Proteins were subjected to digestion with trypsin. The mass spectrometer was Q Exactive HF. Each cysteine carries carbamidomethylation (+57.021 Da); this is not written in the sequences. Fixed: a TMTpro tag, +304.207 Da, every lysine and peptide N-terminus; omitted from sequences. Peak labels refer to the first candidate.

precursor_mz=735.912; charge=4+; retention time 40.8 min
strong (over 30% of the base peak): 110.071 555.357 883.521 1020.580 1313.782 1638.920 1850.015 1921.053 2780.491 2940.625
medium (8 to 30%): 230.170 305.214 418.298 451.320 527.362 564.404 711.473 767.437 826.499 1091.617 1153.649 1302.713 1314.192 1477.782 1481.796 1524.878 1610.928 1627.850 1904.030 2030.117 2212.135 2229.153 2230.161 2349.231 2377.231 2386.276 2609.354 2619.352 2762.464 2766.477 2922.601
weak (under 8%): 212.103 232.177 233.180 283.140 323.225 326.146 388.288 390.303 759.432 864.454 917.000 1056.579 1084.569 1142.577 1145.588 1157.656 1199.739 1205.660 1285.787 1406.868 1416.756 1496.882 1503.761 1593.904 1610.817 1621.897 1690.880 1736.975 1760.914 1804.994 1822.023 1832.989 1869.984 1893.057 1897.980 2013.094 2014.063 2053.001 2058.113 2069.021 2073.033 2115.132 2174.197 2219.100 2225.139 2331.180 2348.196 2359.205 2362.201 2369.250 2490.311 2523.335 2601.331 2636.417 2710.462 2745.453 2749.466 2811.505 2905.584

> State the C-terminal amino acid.
K, lysine.

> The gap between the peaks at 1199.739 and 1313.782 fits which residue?
The gap amounts to 114.043; the matching residue is asparagine (N) at residue mass 114.043.

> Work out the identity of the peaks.
451.320 [y1 +K], 564.404 [y2 +L], 711.473 [y3 +F], 826.499 [y4 +D], 883.521 [y5 +G], 1020.580 [y6 +H], 1091.617 [y7 +A], 1205.660 [y8 +N], 1302.713 [y9 +P], 1416.756 [y10 +N], 1627.850 [y12 +PN], 2174.197 [y14 +KN], 2386.276 [y16 +PD], 2523.335 [y17 +H], 418.298 [b1 +L], 555.357 [b2 +H], 767.437 [b4 +PD], 1199.739 [b5 +K], 1313.782 [b6 +N], 1524.878 [b8 +PN], 1638.920 [b9 +N], 1850.015 [b11 +PN], 1921.053 [b12 +A], 2058.113 [b13 +H], 2115.132 [b14 +G], 2230.161 [b15 +D], 2377.231 [b16 +F], 2490.311 [b17 +L], 1610.817 [y12-NH3], 2369.250 [y16-NH3], 1621.897 [b9-NH3], 1832.989 [b11-NH3], 917.000 [b11-NH3 2+], 1904.030 [b12-NH3], 2212.135 [b15-H2O], 2359.205 [b16-H2O], 390.303 [a1], 527.362 [a2], 1285.787 [a6], 1496.882 [a8], 1610.928 [a9], 1822.023 [a11], 1893.057 [a12], 2030.117 [a13], 2349.231 [a16], 2940.625 [precursor], 212.103 [int(NP)], 283.140 [int(PNA)], 326.146 [int(NPN)], 759.432 [int(PDKN)], 110.071 [imm H], 305.214 [tag ion]

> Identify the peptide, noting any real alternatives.
LHPDKNPNNPNAHGDFLK (99%)

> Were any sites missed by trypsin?
1 in total, after K5.

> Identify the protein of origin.
DnaJ homolog subfamily C member 10 (Dnajc10, Q498R3), residues 62 to 79.

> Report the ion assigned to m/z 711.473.
The ion y3 gives the peak at m/z 711.473; it corresponds to the last 3 residues (FLK), charge 1+.

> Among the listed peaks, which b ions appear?
b1, b2, b4, b5, b6, b8, b9, b11, b12, b13, b14, b15, b16 and b17.